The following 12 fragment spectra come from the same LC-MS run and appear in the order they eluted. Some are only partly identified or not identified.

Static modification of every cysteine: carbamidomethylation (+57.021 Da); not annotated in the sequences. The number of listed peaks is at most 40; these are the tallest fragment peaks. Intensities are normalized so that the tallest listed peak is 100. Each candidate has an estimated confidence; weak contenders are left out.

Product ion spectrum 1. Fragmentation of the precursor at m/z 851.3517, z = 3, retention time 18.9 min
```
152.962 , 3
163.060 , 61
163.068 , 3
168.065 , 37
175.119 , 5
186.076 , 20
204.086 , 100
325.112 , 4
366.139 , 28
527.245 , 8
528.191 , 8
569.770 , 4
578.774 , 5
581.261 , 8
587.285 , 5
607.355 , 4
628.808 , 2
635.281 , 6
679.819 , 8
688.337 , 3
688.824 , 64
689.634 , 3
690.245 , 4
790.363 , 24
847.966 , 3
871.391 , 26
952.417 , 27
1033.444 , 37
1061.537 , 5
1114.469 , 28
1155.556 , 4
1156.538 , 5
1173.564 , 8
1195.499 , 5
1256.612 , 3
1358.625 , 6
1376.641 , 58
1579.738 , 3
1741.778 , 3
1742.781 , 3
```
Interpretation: EADN[Glycan:HexNAc2Hex6]HTAFIR
Match confidence: fairly confident
Alternatives: -
Molecular formula: C102H162N18O57 | Monoisotopic mass: 2551.0331 Da | Error: +0.1 ppm | Explained intensity: 75% | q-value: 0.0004 | Neutral mass: 2551.033 Da
Annotation:
- 168.065: HexNAc-2H2O
- 175.119: y1
- 186.076: HexNAc-H2O
- 204.086: HexNAc
- 366.139: HexHexNAc
- 527.245: Y2^3
- 528.191: Hex2HexNAc
- 581.261: Y3^3
- 587.285: Y0^2
- 607.355: y5
- 635.281: Y4^3
- 688.824: Y1^2
- 790.363: Y2^2
- 871.391: Y3^2
- 952.417: Y4^2
- 1033.444: Y5^2
- 1173.564: Y0
- 1376.641: Y1
- 1579.738: Y2
- 1741.778: Y3
- 1742.781: Y3 13C

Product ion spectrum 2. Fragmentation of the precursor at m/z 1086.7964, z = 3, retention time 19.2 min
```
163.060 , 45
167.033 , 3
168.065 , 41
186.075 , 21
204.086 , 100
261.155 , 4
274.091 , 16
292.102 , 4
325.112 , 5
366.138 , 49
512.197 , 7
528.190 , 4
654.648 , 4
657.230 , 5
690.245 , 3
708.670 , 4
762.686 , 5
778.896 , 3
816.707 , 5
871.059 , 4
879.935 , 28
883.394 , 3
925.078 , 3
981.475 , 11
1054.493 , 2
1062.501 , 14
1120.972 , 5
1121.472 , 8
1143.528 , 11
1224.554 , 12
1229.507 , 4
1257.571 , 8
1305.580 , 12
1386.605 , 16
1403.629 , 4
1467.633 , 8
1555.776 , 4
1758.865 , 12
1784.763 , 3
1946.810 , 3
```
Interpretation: unidentified
Neutral mass: 3257.367 Da

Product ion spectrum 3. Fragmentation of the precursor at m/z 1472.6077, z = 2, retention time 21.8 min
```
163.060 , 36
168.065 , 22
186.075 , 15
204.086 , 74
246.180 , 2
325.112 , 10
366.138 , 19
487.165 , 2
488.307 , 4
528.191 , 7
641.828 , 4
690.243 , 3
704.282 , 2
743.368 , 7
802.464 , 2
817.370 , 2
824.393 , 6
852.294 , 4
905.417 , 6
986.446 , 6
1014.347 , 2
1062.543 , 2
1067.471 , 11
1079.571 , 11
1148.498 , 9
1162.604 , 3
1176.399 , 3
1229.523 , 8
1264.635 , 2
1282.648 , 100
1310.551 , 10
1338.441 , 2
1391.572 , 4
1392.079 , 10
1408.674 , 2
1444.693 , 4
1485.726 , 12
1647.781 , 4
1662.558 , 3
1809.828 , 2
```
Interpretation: YNNTVEIVK with an N-glycan of about 1865 Da, composition not settled
Match confidence: fairly confident
Alternatives: -
Neutral mass: 2943.201 Da
Annotation:
- 168.065: HexNAc-2H2O
- 186.075: HexNAc-H2O
- 204.086: HexNAc
- 246.180: y2
- 366.138: HexHexNAc
- 488.307: y4
- 528.191: Hex2HexNAc
- 641.828: Y1^2
- 704.282: b6-17
- 743.368: Y2^2
- 802.464: y7
- 817.370: b7-17
- 824.393: Y3^2
- 905.417: Y4^2
- 986.446: Y5^2
- 1079.571: Y0
- 1282.648: Y1
- 1485.726: Y2
- 1647.781: Y3
- 1809.828: Y4

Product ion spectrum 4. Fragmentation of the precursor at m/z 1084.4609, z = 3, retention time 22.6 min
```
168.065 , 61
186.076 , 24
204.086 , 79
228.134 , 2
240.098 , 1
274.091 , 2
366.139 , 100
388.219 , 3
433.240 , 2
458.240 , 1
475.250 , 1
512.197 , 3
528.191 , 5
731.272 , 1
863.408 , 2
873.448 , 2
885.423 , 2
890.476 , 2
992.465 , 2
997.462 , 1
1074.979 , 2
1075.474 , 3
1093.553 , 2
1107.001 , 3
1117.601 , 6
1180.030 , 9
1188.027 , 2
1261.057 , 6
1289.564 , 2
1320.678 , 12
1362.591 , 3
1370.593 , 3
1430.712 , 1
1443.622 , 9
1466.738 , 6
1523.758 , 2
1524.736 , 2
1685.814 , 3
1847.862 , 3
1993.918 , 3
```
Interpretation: VQPFN[Glycan:HexNAc5Hex6Fuc1]VTQGK
Match confidence: fairly confident
Alternatives: -
Molecular formula: C132H215N19O74 | Monoisotopic mass: 3250.3645 Da | Error: -1.1 ppm | Explained intensity: 83% | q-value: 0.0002 | Neutral mass: 3250.361 Da
Annotation:
- 168.065: HexNAc-2H2O
- 186.076: HexNAc-H2O
- 204.086: HexNAc
- 228.134: b2
- 366.139: HexHexNAc
- 433.240: y4
- 458.240: int PFNV
- 512.197: HexHexNAcFuc
- 528.191: Hex2HexNAc
- 873.448: y8-17
- 890.476: y8
- 1117.601: Y0
- 1320.678: Y1
- 1466.738: Y1+Fuc
- 1523.758: Y2
- 1685.814: Y3
- 1847.862: Y4

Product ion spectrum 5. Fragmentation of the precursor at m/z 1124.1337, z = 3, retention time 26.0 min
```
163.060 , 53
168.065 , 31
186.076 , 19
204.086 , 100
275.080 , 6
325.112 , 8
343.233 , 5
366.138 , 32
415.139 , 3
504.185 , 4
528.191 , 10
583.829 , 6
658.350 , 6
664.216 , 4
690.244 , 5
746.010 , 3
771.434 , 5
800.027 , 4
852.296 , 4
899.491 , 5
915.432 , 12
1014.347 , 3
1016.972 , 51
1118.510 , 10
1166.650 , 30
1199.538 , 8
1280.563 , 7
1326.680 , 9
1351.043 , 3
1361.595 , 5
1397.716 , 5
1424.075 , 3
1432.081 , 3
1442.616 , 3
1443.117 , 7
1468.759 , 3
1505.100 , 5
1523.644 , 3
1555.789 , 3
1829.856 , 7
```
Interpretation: NCSAACPGLQLSNNPVK plus an N-glycan near 1541 Da; its composition is open
Match confidence: fairly confident
Alternatives: -
Neutral mass: 3369.379 Da
Annotation:
- 168.065: HexNAc-2H2O
- 186.076: HexNAc-H2O
- 204.086: HexNAc
- 275.080: b2
- 343.233: y3
- 366.138: HexHexNAc
- 415.139: b4-18
- 504.185: b5
- 528.191: Hex2HexNAc
- 583.829: y11^2
- 658.350: y6
- 664.216: b6
- 746.010: Y2^3
- 771.434: y7
- 800.027: Y3^3
- 899.491: y8
- 915.432: Y0^2
- 1016.972: Y1^2
- 1118.510: Y2^2
- 1166.650: y11
- 1199.538: Y3^2
- 1280.563: Y4^2
- 1326.680: y12
- 1361.595: Y5^2
- 1397.716: y13
- 1468.759: y14
- 1555.789: y15
- 1829.856: Y0

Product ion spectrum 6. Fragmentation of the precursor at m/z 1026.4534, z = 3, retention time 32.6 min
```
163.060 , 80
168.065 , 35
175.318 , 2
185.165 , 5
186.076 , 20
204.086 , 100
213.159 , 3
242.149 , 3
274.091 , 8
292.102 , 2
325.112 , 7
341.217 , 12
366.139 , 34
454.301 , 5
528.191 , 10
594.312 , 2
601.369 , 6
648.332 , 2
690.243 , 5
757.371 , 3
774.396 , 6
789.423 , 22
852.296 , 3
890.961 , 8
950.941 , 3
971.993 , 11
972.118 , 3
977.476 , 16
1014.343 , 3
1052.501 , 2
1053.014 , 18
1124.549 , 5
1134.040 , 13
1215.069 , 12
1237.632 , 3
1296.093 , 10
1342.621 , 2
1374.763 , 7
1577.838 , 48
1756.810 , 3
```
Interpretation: LVQLFPNDTSLK, glycosylated (about 1703 Da of glycan, composition uncertain)
Match confidence: fairly confident
Alternatives: -
Neutral mass: 3076.338 Da
Annotation:
- 168.065: HexNAc-2H2O
- 185.165: a2
- 186.076: HexNAc-H2O
- 204.086: HexNAc
- 213.159: b2
- 242.149: int QL
- 341.217: b3
- 366.139: HexHexNAc
- 454.301: b4
- 528.191: Hex2HexNAc
- 594.312: Y2^3
- 601.369: b5
- 648.332: Y3^3
- 757.371: y7-17
- 774.396: y7
- 789.423: Y1^2
- 890.961: Y2^2
- 971.993: Y3^2
- 1053.014: Y4^2
- 1134.040: Y5^2
- 1374.763: Y0
- 1577.838: Y1

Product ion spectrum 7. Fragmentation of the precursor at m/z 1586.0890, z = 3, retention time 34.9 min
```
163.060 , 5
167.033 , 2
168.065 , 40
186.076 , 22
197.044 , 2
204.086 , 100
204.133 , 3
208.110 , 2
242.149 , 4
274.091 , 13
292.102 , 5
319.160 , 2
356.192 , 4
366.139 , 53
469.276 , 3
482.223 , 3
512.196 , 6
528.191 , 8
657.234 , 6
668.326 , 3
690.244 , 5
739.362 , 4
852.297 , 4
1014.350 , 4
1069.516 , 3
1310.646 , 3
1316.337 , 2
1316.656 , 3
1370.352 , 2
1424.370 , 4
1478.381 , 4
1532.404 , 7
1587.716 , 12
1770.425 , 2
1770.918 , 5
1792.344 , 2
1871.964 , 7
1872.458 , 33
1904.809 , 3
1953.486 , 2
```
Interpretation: IQNILSEKPTVTTVYANNGSVLQGSSVASVYDGK, glycosylated (about 1216 Da of glycan, composition uncertain)
Match confidence: fairly confident
Alternatives: -
Neutral mass: 4755.245 Da
Annotation:
- 168.065: HexNAc-2H2O
- 186.076: HexNAc-H2O
- 204.086: HexNAc
- 204.133: y2
- 242.149: b2
- 319.160: y3
- 356.192: b3
- 366.139: HexHexNAc
- 469.276: b4
- 482.223: y4
- 528.191: Hex2HexNAc
- 668.326: y6
- 739.362: y7
- 1069.516: y11
- 1310.646: y13
- 1770.425: Y0^2
- 1770.918: Y0^2 13C
- 1871.964: Y1^2

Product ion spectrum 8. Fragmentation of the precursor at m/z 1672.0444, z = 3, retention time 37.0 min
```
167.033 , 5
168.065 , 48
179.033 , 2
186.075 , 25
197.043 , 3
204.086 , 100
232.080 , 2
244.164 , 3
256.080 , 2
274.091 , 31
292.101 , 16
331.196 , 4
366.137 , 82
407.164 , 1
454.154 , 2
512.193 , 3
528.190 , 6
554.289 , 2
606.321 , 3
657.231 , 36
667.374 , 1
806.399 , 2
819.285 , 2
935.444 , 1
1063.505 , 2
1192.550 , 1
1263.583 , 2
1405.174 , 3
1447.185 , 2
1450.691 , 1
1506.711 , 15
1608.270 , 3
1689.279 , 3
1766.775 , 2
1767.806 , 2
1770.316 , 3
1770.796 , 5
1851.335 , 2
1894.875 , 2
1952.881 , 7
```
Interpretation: LPTQNITFQTESSVAEQEAEFQSPK, glycosylated (about 2205 Da of glycan, composition uncertain)
Match confidence: fairly confident
Alternatives: -
Neutral mass: 5013.111 Da
Annotation:
- 168.065: HexNAc-2H2O
- 186.075: HexNAc-H2O
- 204.086: HexNAc
- 244.164: y2
- 274.091: NeuAc-H2O
- 292.101: NeuAc
- 331.196: y3
- 366.137: HexHexNAc
- 528.190: Hex2HexNAc
- 554.289: b5
- 606.321: y5
- 657.231: HexHexNAcNeuAc
- 667.374: b6
- 806.399: y7
- 935.444: y8
- 1063.505: y9
- 1192.550: y10
- 1263.583: y11
- 1405.174: Y0^2
- 1506.711: Y1^2
- 1608.270: Y2^2
- 1689.279: Y3^2
- 1766.775: y16
- 1770.316: Y4^2
- 1851.335: Y5^2
- 1894.875: y17

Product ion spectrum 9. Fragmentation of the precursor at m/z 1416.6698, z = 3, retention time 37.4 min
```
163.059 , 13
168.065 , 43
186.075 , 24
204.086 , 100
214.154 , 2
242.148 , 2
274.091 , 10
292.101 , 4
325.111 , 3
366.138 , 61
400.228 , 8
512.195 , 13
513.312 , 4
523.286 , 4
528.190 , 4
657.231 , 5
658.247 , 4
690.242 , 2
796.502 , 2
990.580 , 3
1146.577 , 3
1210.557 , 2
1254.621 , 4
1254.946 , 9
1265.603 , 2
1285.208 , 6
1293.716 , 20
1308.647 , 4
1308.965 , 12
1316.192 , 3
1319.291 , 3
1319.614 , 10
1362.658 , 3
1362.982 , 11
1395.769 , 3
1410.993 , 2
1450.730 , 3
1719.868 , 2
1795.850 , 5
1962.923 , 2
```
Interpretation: no confident match
Neutral mass: 4246.988 Da

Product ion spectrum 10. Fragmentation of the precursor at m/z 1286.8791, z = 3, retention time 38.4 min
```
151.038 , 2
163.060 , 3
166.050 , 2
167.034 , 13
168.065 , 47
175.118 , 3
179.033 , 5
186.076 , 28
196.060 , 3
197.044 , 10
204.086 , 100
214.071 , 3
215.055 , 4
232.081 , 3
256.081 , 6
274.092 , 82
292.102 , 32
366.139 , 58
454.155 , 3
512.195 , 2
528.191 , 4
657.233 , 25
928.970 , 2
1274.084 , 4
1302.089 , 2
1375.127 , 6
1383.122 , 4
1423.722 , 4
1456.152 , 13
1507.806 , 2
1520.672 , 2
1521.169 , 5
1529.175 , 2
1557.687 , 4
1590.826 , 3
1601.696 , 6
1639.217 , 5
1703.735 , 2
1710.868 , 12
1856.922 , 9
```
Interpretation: unidentified
Neutral mass: 3857.615 Da

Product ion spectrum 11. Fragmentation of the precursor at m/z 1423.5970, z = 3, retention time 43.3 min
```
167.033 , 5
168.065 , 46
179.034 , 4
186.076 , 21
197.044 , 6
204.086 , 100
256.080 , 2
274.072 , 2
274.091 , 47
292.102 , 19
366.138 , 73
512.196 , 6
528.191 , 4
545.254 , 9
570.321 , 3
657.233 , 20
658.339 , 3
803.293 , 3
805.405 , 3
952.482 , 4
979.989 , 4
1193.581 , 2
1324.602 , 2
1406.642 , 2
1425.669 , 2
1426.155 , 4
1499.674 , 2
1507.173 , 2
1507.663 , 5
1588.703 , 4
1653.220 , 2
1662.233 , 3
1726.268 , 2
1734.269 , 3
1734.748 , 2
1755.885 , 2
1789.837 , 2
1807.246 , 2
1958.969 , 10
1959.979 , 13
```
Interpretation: YLGN[Glycan:HexNAc4Hex6Fuc1NeuAc2]ATAIFFLPDEGK
Match confidence: fairly confident
Alternatives: -
Molecular formula: C179H278N24O94 | Monoisotopic mass: 4267.7711 Da | Error: -0.5 ppm | Explained intensity: 86% | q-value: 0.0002 | Neutral mass: 4267.769 Da
Annotation:
- 168.065: HexNAc-2H2O
- 186.076: HexNAc-H2O
- 204.086: HexNAc
- 274.091: NeuAc-H2O
- 292.102: NeuAc
- 366.138: HexHexNAc
- 512.196: HexHexNAcFuc
- 528.191: Hex2HexNAc
- 545.254: y5
- 657.233: HexHexNAcNeuAc
- 658.339: y6
- 805.405: y7
- 952.482: y8
- 979.989: Y1^2
- 1324.602: Y5^2
- 1755.885: Y0
- 1958.969: Y1
- 1959.979: Y1 13C

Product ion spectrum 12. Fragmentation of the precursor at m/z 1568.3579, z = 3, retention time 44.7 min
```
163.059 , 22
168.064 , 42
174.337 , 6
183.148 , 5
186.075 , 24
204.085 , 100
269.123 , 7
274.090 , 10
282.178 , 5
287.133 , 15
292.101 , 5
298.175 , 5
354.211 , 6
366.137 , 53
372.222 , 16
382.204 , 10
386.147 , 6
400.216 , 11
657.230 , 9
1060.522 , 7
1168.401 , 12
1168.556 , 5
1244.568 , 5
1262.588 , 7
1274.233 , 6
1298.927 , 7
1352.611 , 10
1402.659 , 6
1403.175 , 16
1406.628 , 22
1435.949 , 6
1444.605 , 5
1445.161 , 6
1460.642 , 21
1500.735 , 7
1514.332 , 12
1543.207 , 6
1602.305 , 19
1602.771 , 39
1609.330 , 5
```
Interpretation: no reliable match
Neutral mass: 4702.052 Da

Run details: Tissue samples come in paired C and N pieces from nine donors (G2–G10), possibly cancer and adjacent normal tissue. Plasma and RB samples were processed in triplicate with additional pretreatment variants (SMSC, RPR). The digest was prepared with trypsin. For these spectra the fragmentation method was HCD.